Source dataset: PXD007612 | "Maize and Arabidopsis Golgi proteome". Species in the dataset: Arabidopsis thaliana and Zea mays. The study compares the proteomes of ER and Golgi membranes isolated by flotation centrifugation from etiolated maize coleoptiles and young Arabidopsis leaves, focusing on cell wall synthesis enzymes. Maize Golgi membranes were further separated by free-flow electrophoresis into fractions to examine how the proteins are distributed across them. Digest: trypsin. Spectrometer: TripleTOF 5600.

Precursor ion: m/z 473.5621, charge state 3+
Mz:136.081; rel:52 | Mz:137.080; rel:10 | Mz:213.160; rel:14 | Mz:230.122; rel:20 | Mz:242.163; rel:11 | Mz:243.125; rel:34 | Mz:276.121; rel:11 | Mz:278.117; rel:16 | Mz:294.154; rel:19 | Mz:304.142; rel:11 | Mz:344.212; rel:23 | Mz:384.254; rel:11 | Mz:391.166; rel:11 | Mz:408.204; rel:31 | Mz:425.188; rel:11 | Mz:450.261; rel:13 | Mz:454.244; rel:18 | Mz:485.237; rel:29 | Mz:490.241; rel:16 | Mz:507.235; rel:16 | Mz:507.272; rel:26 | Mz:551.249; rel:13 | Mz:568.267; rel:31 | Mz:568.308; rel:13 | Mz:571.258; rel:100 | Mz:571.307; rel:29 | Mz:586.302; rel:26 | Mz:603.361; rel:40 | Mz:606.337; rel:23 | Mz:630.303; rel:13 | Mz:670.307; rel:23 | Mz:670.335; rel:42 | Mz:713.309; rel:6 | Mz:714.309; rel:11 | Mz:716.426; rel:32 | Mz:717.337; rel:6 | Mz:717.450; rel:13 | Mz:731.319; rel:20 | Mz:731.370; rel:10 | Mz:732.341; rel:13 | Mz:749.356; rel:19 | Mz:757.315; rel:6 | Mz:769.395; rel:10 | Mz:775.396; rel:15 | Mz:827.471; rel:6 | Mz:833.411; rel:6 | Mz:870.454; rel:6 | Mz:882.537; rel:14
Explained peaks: y2 +M[Oxidation]K 294.154; y3 +N 408.204; y4 +Y 571.258; y5 +V 670.335; y6 +Y 833.411; b4 485.237; b5 +T 586.302; b6 +Y 749.356; y3-NH3 391.166; y4-CH4SO 507.272; y5-CH4SO 606.337; y6-CH4SO 769.395; y7-CH4SO 870.454; b5-H2O 568.267; b6-H2O 731.319; b6-NH3 732.341; imm. Y 136.081
Rank 1: NQLETYVYNM[Oxidation]K (very strong)
Modified residues: oxidation on M10
Chemical formula: C62H95N15O21S
Precursor mass error: +6.8 ppm
Share of listed intensity explained: 49%
Neutral mass: 1417.664 Da